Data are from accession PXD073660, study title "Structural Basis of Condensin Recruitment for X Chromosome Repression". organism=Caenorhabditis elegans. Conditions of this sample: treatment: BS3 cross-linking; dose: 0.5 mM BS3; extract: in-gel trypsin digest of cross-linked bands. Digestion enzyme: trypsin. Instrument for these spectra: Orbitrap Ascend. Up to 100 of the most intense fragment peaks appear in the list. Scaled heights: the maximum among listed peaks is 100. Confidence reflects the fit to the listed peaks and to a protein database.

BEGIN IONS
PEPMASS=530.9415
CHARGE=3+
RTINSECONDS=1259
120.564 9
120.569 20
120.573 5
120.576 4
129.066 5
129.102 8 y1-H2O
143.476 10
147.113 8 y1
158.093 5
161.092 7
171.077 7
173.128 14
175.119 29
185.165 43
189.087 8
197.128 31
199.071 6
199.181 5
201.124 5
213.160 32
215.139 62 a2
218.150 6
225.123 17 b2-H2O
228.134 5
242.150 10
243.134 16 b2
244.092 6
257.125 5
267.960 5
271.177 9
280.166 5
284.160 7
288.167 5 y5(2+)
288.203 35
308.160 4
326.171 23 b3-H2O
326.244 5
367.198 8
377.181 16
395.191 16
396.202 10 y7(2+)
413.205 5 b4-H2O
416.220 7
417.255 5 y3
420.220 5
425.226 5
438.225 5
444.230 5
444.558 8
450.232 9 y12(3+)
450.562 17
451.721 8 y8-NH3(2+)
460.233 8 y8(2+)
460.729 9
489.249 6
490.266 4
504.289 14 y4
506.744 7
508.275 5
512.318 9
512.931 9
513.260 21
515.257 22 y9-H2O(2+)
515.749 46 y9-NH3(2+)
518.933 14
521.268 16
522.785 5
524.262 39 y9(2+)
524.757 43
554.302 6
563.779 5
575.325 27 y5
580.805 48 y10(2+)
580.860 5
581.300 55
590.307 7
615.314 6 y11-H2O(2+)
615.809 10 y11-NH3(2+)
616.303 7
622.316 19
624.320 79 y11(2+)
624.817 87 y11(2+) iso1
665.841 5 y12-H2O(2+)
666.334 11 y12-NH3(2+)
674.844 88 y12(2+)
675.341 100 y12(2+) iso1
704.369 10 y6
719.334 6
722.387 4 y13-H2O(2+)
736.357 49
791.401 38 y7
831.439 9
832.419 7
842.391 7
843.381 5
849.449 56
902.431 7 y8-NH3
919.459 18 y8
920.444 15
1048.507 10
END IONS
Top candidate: ELTSLQQSEASNRK
Reliability: 0.99
Formula: C64H111N21O26; Matched intensity: 50%; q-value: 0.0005; Protein's organism: Caenorhabditis elegans; Order not shown by the fragments: E1-L2, N12-R13